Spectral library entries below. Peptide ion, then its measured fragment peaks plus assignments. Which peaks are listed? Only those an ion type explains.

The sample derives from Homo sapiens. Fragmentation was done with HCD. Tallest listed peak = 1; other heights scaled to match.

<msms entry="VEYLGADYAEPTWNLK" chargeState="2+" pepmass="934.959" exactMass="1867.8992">
<mz>102.055 129.102 130.086 136.076 147.113 159.091 171.113 199.107 201.123 229.118 244.091 249.159 260.196 265.118 277.154 293.113 301.127 334.175 357.174 374.239 392.181 499.228 560.319 612.313 758.418 869.450 887.459 958.500 1121.561</mz>
<intensity>0.087 0.274 0.081 0.853 0.143 0.107 0.094 0.072 0.390 1.000 0.066 0.274 0.062 0.077 0.123 0.069 0.063 0.085 0.071 0.158 0.290 0.162 0.125 0.132 0.559 0.067 0.081 0.090 0.070</intensity>
<ion>"immonium E" "y1-H2O" "y1-NH3" "immonium Y" "y1" "immonium W" "LG internal" "PT internal" "a2" "b2" "GAD internal" "YL-CO internal" "y2" "EY-CO internal" "YL internal" "EY internal" "WN internal" "YLG internal" "LGAD internal" "y3" "b3" "PTWN internal" "y4" "PTWNL internal" "y6" "y7-H2O" "y7" "y8" "y9"</ion>
</msms>
Confidence: 99%

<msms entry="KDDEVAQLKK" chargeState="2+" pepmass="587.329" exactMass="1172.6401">
<mz>129.102 130.086 147.113 200.103 226.119 242.186 244.129 257.197 275.208 313.187 359.156 388.293 441.283 470.188 488.199 569.261 578.325 578.816 686.454 786.360 815.500 899.447 930.531 1027.552 1045.556</mz>
<intensity>1.000 0.110 0.212 0.850 0.044 0.858 0.182 0.122 0.603 0.604 0.142 0.588 0.104 0.106 0.118 0.103 0.069 0.242 0.085 0.078 0.090 0.148 0.162 0.047 0.337</intensity>
<ion>"y1-H2O" "y1-NH3" "y1" "AQ internal" "b2-H2O" "LK internal" "b2" "y2-H2O" "y2" "AQL internal" "b3" "y3" "AQLK internal" "b4-H2O" "b4" "b5-H2O" "prec-H2O++" "prec-NH3++" "y6" "b7" "y7" "b8" "y8" "b9" "y9"</ion>
</msms>
Confidence: 99%

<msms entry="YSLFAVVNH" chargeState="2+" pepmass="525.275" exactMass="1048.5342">
<mz>110.072 120.081 136.076 156.077 223.108 233.092 233.164 251.103 252.109 253.093 261.161 270.119 318.183 346.175 369.187 468.257 539.294 686.363 799.444</mz>
<intensity>0.132 0.274 1.000 0.583 0.572 0.263 0.155 0.109 0.174 0.146 0.072 0.487 0.081 0.323 0.415 0.129 0.370 0.270 0.115</intensity>
<ion>"immonium H" "immonium F" "immonium Y" "y1" "a2" "b2-H2O" "LF-CO internal" "b2" "y2-H2O" "y2-NH3" "LF internal" "y2" "FAV internal" "b3-H2O" "y3" "y4" "y5" "y6" "y7"</ion>
</msms>
Confidence: 99%

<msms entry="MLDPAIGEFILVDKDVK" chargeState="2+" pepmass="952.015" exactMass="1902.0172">
<mz>141.102 147.113 169.097 185.165 213.087 213.160 217.137 245.132 246.181 282.181 284.124 360.159 361.208 397.209 468.247 489.304 528.249 604.330 641.332 688.394 703.398 772.440 816.484 829.952 929.570 1076.640 1205.681 1262.700 1375.781 1446.821 1543.872</mz>
<intensity>0.101 0.138 0.322 0.112 0.082 0.074 0.316 0.137 0.241 0.180 0.337 0.272 0.072 0.101 0.074 0.204 0.288 0.210 0.222 0.104 0.178 0.677 0.279 0.112 0.166 0.219 0.124 1.000 0.257 0.091 0.258</intensity>
<ion>"PA-CO internal" "y1" "PA internal" "LV-CO internal" "DP internal" "LV internal" "a2" "b2" "y2" "PAI internal" "DPA internal" "b3" "y3" "LDPA internal" "PAIGE internal" "y4" "b5" "y5" "b6" "y12++" "y6" "y14++" "y7" "y15++" "y8" "y9" "y10" "y11" "y12" "y13" "y14"</ion>
</msms>
Confidence: 99%